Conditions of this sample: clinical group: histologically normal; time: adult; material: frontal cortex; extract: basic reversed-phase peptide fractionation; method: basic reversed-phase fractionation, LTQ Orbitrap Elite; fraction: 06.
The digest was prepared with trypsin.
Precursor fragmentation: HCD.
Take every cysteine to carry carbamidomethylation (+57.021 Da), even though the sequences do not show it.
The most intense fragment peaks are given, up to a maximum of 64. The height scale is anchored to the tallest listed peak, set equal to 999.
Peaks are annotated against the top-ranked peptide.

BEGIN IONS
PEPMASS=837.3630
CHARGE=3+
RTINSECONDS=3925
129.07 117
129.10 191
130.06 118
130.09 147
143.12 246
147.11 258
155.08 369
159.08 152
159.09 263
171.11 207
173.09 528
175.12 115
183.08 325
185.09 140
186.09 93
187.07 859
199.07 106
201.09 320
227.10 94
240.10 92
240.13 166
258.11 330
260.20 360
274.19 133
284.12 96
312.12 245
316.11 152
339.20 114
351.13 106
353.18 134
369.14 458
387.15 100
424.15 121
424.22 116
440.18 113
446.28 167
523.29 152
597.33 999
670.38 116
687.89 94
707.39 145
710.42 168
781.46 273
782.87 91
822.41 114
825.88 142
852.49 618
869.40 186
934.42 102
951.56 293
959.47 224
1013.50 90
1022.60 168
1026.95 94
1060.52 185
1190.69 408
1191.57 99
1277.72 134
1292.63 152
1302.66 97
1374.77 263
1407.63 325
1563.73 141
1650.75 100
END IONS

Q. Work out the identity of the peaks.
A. 129.10 = y1-H2O, 130.09 = y1-NH3, 147.11 = y1, 159.09 = immonium W, 173.09 = a2, 183.08 = b2-H2O, 186.09 = int(GAG), 201.09 = b2, 240.10 = int(AEG-H2O), 258.11 = int(AEG), 260.20 = y2, 312.12 = b3-H2O, 316.11 = int(GEE), 369.14 = b4-H2O, 387.15 = b4, 440.18 = b5-H2O, 446.28 = y3, 707.39 = y5, 822.41 = y6, 825.88 = y14++, 869.40 = y15++, 959.47 = y7, 1026.95 = y18++, 1060.52 = y8, 1191.57 = y9, 1407.63 = y11, 1563.73 = y13, 1650.75 = y14

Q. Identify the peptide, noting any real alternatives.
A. EAEGAGEESSGVDTMTHN(deam)NFWLK
Est. probability: 95%
Alternatives: nothing close